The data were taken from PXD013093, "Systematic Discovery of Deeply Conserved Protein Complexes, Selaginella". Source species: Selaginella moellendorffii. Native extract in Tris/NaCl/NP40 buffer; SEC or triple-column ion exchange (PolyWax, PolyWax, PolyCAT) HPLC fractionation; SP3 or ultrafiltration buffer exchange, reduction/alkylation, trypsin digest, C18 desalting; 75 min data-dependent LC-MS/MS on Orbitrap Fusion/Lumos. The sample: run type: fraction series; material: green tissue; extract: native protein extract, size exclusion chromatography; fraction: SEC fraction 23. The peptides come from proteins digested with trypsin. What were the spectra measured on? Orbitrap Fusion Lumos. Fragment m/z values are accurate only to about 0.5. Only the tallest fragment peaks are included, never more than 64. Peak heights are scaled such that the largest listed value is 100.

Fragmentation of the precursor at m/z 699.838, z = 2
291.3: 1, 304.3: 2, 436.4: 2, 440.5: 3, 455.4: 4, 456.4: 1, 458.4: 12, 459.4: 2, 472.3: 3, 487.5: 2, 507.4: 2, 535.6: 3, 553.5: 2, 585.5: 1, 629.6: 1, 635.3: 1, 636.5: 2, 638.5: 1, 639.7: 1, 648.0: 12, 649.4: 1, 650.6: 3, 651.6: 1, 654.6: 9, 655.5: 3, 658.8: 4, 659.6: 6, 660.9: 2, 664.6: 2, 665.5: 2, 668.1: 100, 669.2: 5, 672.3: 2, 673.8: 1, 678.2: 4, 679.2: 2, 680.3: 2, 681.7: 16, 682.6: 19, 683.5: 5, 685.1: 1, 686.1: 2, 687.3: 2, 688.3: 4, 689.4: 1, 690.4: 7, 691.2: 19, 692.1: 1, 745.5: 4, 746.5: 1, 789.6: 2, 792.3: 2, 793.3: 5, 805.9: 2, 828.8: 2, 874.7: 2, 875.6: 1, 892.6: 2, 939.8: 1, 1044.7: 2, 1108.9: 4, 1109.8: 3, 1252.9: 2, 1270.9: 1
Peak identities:
a5	455.4
y6	654.6
y6 isotope	655.5
precursor-H2O++	691.2
b7	745.5
b7 isotope	746.5
b8	892.6
b10	1108.9
b10 isotope	1109.8
What it could be: {"RVGVAM(+15.99)DFSEGSK": 0.90}
Intensity explained: 15%
Bonds covered: 3 of 12
From protein: UspA domain-containing protein (SELMODRAFT_155902, D8RRV6)
Location: 8-20
Order not shown by the fragments: R1-D7, S9-E10, G11-K13